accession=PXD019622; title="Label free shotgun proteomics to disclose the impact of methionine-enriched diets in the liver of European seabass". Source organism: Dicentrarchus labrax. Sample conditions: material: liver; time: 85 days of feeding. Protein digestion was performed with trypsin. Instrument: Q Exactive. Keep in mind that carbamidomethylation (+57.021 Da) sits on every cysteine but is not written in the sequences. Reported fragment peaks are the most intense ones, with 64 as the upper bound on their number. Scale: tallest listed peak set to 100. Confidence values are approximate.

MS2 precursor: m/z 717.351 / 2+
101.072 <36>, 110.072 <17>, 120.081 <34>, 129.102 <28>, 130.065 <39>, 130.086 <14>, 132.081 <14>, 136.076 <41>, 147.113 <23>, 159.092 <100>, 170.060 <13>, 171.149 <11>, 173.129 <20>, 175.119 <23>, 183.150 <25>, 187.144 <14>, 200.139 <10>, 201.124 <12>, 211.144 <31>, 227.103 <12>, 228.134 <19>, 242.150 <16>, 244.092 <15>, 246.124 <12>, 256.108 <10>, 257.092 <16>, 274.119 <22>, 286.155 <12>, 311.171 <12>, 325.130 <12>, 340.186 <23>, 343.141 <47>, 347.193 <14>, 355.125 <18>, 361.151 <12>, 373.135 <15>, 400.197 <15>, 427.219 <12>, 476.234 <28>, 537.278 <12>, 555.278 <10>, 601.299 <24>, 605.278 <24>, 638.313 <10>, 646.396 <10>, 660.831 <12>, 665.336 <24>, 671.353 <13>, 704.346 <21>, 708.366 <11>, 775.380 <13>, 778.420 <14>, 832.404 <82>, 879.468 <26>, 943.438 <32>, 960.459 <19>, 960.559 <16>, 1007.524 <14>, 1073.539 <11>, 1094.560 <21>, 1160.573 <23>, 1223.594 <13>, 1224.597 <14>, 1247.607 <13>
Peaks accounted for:
147.113 y1 +K
347.193 y3 +AE
476.234 y4 +E
605.278 y5 +E
704.346 y6 +V
775.380 y7 +A
832.404 y8 +G
960.459 y9 +Q
1073.539 y10 +L
537.278 y10^2+
1160.573 y11 +S
1247.607 y12 +S
274.119 b2 +WS
361.151 b3 +S
129.102 y1-18
130.086 y1-17
943.438 y9-17
256.108 b2-18
343.141 b3-18
246.124 a2
173.129 internal-SL-28
201.124 internal-SL
228.134 internal-GAV
242.150 internal-LQ
101.072 Imm-Q
159.092 Imm-W
Peptide call: WSSLQGAVEEAEK (0.99)
Formula: C62H96N16O23
Calculated monoisotopic mass: 1432.6834 Da
Matched intensity: 50%
Bonds covered: 11 of 12
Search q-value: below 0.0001
Source protein: Huntingtin-interacting protein 1-related protein (hip1, A0A8C4DZM6)
Position in protein: 642-654
Measured neutral mass: 1432.687 Da
Order not shown by the fragments: A11-E12